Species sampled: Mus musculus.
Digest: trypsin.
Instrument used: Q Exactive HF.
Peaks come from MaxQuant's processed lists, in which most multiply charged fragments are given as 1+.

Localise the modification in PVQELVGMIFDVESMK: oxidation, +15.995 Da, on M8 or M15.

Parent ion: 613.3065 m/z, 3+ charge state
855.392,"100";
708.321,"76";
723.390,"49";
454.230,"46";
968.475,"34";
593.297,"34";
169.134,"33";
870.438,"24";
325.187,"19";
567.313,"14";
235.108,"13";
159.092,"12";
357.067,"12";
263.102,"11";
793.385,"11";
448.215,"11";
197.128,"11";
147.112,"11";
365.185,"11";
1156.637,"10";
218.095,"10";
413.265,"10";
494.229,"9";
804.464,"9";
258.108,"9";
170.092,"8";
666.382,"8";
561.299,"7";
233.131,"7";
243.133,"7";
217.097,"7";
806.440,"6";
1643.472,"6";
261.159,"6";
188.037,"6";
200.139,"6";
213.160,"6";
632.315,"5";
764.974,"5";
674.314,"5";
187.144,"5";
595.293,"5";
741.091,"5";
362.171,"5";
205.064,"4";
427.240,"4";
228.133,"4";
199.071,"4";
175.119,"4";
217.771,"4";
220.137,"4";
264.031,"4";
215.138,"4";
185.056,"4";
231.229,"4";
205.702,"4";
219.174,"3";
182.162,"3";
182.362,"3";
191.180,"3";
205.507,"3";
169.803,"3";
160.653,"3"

The modification must be on M8, not on M15, to fit y6+ at 708.321, y7+ at 855.392 and y8+ at 968.475. The modified residue is M8: PVQELVGM(+15.99)IFDVESMK.

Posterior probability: 0.99
Labelled peaks: 147.112 = y1+, 169.134 = a2+, 197.128 = b2+, 200.139 = int. VQ-CO, 205.064 = int. GM(+15.99), 213.160 = int. LV, 215.138 = int. EL-CO, 228.133 = int. VQ, 235.108 = int. FD-CO, 243.133 = int. EL, 258.108 = int. QE, 261.159 = int. IF, 263.102 = int. FD, 325.187 = b3+, 362.171 = int. FDV, 365.185 = y3+, 454.230 = b4+, 494.229 = y4+, 567.313 = b5+, 593.297 = y5+, 666.382 = b6+, 708.321 = y6+, 806.440 = b8-CH4SO+, 855.392 = y7+, 870.438 = b8+, 968.475 = y8+